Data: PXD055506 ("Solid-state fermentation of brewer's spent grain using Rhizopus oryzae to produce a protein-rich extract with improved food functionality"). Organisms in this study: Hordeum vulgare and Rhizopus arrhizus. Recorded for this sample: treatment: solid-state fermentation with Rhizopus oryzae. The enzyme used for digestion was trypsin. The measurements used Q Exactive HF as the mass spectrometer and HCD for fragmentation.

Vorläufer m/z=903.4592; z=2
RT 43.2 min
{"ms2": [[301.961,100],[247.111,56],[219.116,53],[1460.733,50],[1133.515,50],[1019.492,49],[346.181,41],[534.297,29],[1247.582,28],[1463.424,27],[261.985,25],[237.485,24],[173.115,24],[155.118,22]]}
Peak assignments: y9 1019.49; y10 +N 1133.52; y13 +TLI 1460.73; b2 +M(ox)V 247.11; b3 +V 346.18; a2 219.12
Candidate: M(ox)VVTLINPVAM(diox)DEGLR
Estimated confidence: 35%
Other contenders: anything else (65%)